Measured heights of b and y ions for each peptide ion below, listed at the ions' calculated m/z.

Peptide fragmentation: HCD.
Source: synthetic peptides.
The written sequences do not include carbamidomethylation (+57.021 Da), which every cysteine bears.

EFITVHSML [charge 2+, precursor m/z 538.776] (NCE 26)
132.102 [63.7] = y1+
277.118 [29.5] = b2+
400.720 [8.3] = y7++
487.233 [28.6] = y4+
586.302 [21.8] = y5+
687.349 [100.0] = y6+
800.433 [53.9] = y7+

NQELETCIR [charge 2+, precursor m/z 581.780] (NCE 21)
175.119 [9.2] = y1+
243.109 [75.7] = b2+
288.203 [4.7] = y2+
372.151 [41.3] = b3+
396.208 [0.9] = y6++
448.234 [11.9] = y3+
460.729 [0.6] = y7++
485.235 [19.5] = b4+
524.758 [11.9] = y8++
549.281 [32.8] = y4+
614.278 [11.5] = b5+
678.324 [53.5] = y5+
715.326 [2.7] = b6+
791.408 [60.1] = y6+
875.356 [0.6] = b7+
920.451 [100.0] = y7+
988.440 [2.4] = b8+

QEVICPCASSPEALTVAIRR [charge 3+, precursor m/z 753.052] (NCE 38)
175.119 [76.4] = y1+
357.177 [39.3] = b3+
515.341 [6.2] = y4+
563.341 [8.6] = y10++
606.857 [7.3] = y11++
650.373 [21.2] = y12++
685.891 [15.7] = y13++
715.457 [5.8] = y6+
765.906 [20.7] = y14++
814.433 [100.0] = y15++
894.448 [50.2] = y16++
950.990 [29.8] = y17++
1000.524 [9.8] = y18++

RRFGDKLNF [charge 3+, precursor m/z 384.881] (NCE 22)
166.086 [58.5] = y1+
280.129 [10.7] = y2+
316.667 [22.3] = b5++
380.714 [18.5] = b6++
437.256 [40.3] = b7++
494.278 [100.0] = b8++

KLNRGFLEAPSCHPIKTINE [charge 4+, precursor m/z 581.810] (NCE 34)
148.060 [100.0] = y1+
242.186 [8.1] = b2+
262.103 [89.2] = y2+
285.180 [2.3] = b5++
358.714 [13.8] = b6++
375.187 [5.1] = y3+
376.217 [3.2] = b10+++
407.737 [59.5] = y7++
415.256 [30.0] = b7++
432.552 [11.8] = y11+++
476.267 [14.5] = y8++
479.777 [50.9] = b8++
499.245 [6.4] = y13+++
504.258 [22.7] = b13+++
512.330 [3.4] = b4+
515.296 [100.0] = b9++
536.940 [3.9] = y14+++
556.282 [5.4] = y9++
563.822 [12.6] = b10++
574.303 [25.0] = b15+++
599.798 [7.2] = y10++
604.330 [35.2] = y5+
607.338 [28.5] = b11++
617.002 [4.3] = b16+++
648.324 [48.7] = y11++
650.684 [20.9] = b17+++
683.843 [25.7] = y12++
687.353 [30.7] = b12++
695.018 [23.8] = y18+++
716.420 [13.0] = b6+
717.414 [20.2] = y6+
732.713 [51.0] = y19+++
748.364 [14.9] = y13++
755.883 [28.2] = b13++
804.906 [9.0] = y14++
814.467 [82.8] = y7+
829.504 [11.0] = b7+
860.951 [14.9] = b15++
924.999 [5.2] = b16++
951.526 [4.2] = y8+
958.547 [29.7] = b8+
1029.584 [28.4] = b9+

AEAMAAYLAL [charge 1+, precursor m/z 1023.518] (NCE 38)
201.087 [79.0] = b2+
203.139 [13.0] = y2+
272.124 [100.0] = b3+
403.165 [13.4] = b4+
474.202 [22.1] = b5+
545.239 [16.3] = b6+

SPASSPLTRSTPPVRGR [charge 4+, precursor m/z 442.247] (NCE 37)
130.085 [1.1] = y3+++
175.119 [6.2] = y1+
185.092 [21.2] = b2+
232.140 [3.5] = y2+
244.159 [0.9] = y4++
256.129 [5.9] = b3+
292.685 [1.5] = y5++
341.211 [14.5] = y6++
342.537 [0.7] = y9+++
343.161 [1.8] = b4+
376.220 [1.4] = y10+++
388.242 [0.7] = y3+
391.735 [1.5] = y7++
413.914 [0.9] = y11+++
435.251 [6.5] = y8++
446.265 [38.5] = y12+++
475.276 [29.2] = y13+++
487.310 [0.8] = y4+
504.286 [72.9] = y14+++
513.302 [9.3] = y9++
527.966 [100.0] = y15+++
531.290 [1.8] = b16+++
560.316 [4.3] = y16+++
563.826 [1.7] = y10++
584.363 [6.2] = y5+
620.368 [3.2] = y11++
668.894 [19.4] = y12++
681.415 [5.6] = y6+
712.410 [7.3] = y13++
755.926 [7.0] = y14++
791.445 [3.0] = y15++
869.495 [1.2] = y8+

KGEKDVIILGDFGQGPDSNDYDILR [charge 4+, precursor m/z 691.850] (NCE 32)
175.119 [100.0] = y1+
288.203 [32.4] = y2+
329.182 [3.4] = b6++
340.192 [4.4] = y5++
385.724 [12.9] = b7++
401.287 [35.4] = y3+
442.266 [21.5] = b8++
443.261 [8.1] = b4+
458.254 [2.8] = b13+++
498.808 [6.7] = b9++
516.314 [41.0] = y4+
527.319 [2.4] = b10++
558.288 [5.3] = b5+
584.832 [46.0] = b11++
604.283 [29.3] = y10++
632.794 [16.8] = y11++
657.357 [13.9] = b6+
658.366 [13.2] = b12++
679.377 [56.4] = y5+
686.877 [16.8] = b13++
750.906 [23.7] = b14++
770.441 [30.2] = b7+
779.417 [9.0] = b15++
794.404 [37.0] = y6+
817.411 [22.0] = y22+++
826.399 [6.5] = b23+++
827.944 [5.7] = b16++
864.094 [13.2] = b24+++
883.525 [28.3] = b8+
908.447 [22.1] = y7+
995.479 [20.4] = y8+
1110.506 [12.6] = y9+
1207.559 [8.6] = y10+

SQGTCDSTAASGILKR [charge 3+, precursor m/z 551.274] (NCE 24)
175.119 [1.7] = y1+
216.098 [26.0] = b2+
273.119 [2.4] = b3+
303.214 [0.6] = y2+
337.221 [1.3] = y6++
372.740 [0.9] = y7++
374.167 [1.0] = b4+
408.259 [0.7] = y8++
416.298 [1.1] = y3+
458.782 [0.3] = y9++
502.298 [2.3] = y10++
559.812 [3.3] = y11++
586.404 [2.0] = y5+
639.827 [10.4] = y12++
673.436 [2.7] = y6+
690.351 [7.6] = y13++
718.862 [100.0] = y14++
744.473 [1.5] = y7+
782.891 [0.5] = y15++
815.510 [1.6] = y8+
837.304 [0.4] = b8+
1003.589 [0.8] = y10+

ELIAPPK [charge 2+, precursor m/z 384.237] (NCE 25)
147.113 [2.9] = y1+
206.631 [0.5] = y4++
243.134 [7.7] = b2+
244.166 [12.9] = y2+
263.173 [5.2] = y5++
319.715 [0.4] = y6++
341.218 [100.0] = y3+
356.218 [1.3] = b3+
412.255 [42.5] = y4+
427.255 [0.3] = b4+
525.340 [18.3] = y5+
638.424 [1.2] = y6+

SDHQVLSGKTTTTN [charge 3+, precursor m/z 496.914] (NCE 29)
133.061 [100.0] = y1+
234.108 [17.7] = y2+
284.130 [3.8] = b5++
340.125 [16.0] = b3+
384.188 [2.5] = b7++
405.204 [1.4] = y8++
468.184 [47.0] = b4+
527.270 [6.1] = b10++
567.252 [85.5] = b5+
577.794 [6.7] = b11++
628.318 [4.6] = b12++
665.346 [4.3] = y6+
678.841 [2.1] = b13++
680.336 [24.1] = b6+
722.368 [10.5] = y7+
767.368 [7.2] = b7+
809.400 [30.5] = y8+
824.390 [4.5] = b8+
922.484 [2.0] = y9+
952.485 [1.9] = b9+

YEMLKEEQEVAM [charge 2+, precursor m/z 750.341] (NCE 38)
150.058 [72.0] = y1+
221.095 [41.4] = y2+
293.113 [100.0] = b2+
320.164 [1.0] = y3+
424.154 [36.1] = b3+
462.213 [2.3] = b7++
526.242 [1.5] = b8++
537.238 [8.0] = b4+
590.763 [1.5] = b9++
665.333 [2.4] = b5+
794.375 [9.6] = b6+
923.418 [9.3] = b7+
963.445 [0.9] = y8+
1051.476 [7.6] = b8+
1180.519 [8.7] = b9+